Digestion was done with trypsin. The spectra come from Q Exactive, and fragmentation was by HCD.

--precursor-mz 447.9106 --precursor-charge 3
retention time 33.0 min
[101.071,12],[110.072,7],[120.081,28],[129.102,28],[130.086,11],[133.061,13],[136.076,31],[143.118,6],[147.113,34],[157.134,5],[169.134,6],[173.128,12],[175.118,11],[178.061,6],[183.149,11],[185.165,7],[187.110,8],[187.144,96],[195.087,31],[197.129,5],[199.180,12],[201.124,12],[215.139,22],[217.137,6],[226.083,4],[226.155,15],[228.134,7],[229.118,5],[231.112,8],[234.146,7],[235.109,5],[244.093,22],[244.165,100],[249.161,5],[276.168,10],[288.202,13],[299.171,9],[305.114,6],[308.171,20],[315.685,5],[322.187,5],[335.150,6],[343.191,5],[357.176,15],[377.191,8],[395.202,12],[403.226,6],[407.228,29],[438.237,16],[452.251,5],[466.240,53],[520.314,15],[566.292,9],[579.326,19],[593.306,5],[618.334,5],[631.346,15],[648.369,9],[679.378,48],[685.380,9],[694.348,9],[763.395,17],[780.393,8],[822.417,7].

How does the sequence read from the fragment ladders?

At charge 3+, a precursor m/z of 447.9106 gives a neutral mass of 1340.710 Da.

From the C-terminus, the y series, with water plus one proton (19.018) as its origin:
y1 147.113: +128.095 = K
y2 244.165: +97.052 = P
y3 407.228: +163.063 = Y
y4 520.314: +113.086 = L/I
y5 648.369: +128.055 = Q
y6 763.395: +115.026 = D
Beyond the last y ion, up to the whole peptide (MH+): 578.32 = a gap (residues unknown)

b ions, from the N-terminus, starting at a proton (1.007):
b2 195.087: +194.080 = a gap that may be G + H (this step gives no order)
b3 308.171: +113.084 = L/I
b4 395.202: +87.031 = S
b5 466.240: +71.038 = A
b6 579.326: +113.086 = L/I
b7 694.348: +115.022 = D
b8 822.417: +128.069 = Q

Putting the steps together: [194.080 Da]LSALDQLYPK. This is not a full sequence. Mass does not tell L from I, so L stands for either.

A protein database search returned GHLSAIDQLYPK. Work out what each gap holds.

194.080 Da is GH, whose residues add up to 194.080.
Peptide mass: 1340.709 Da (calculated).

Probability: 0.99
What each peak is:
  147.113 y1
  244.165 y2
  407.228 y3
  520.314 y4
  648.369 y5
  763.395 y6
  195.087 b2
  308.171 b3
  395.202 b4
  466.240 b5
  579.326 b6
  694.348 b7
  822.417 b8
  129.102 y1-H2O
  130.086 y1-NH3
  226.155 y2-H2O
  631.346 y5-NH3
  377.191 b4-H2O
  173.128 internal LS-CO
  201.124 internal LS
  229.118 internal ID
  244.093 internal DQ
  357.176 internal IDQ
  101.071 imm. Q
  110.072 imm. H
  136.076 imm. Y